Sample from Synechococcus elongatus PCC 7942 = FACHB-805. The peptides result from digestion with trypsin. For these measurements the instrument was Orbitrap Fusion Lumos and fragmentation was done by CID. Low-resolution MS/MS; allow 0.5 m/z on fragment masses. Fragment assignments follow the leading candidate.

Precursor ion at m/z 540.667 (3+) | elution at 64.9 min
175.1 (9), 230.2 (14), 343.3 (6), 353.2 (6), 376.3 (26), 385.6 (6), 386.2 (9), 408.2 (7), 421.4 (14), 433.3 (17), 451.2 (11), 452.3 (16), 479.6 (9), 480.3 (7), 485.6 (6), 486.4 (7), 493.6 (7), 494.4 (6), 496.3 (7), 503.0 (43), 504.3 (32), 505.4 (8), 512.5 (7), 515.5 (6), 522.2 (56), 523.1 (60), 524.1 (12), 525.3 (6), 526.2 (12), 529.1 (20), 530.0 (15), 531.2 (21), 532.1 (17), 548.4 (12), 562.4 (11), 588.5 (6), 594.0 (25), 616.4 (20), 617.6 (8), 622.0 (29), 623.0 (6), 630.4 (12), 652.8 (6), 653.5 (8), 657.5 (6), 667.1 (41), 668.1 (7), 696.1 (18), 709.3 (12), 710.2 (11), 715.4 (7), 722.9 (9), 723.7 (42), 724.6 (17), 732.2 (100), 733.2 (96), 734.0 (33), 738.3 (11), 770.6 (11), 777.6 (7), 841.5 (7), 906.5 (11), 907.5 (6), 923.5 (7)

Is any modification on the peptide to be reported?
Yes; a TMT 6/10/11-plex tag on the N-terminus and a TMT 6/10/11-plex tag on K6.

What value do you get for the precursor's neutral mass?
With 1.00728 as the proton mass, (m/z − 1.00728) × 3 = 1618.979 Da.

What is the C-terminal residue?
Arginine, R.

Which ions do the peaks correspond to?
y1 +R (175.1), y3 +YL (451.2), y4 +P (548.4), y6++ +VK[+229.1629] (503.0), b2 +[+229.1629]-GV (386.2), b4 +TE (616.4), b5 +V (715.4), b8++ +K[+229.1629]PY (667.1), b9++ +L (723.7), y3-H2O (433.3)

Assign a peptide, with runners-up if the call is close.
{"[+229.1629]-GVTEVK[+229.1629]PYLR": "high"}

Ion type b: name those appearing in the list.
b2, b4, b5, b8 and b9.

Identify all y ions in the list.
y1, y3, y4 and y6.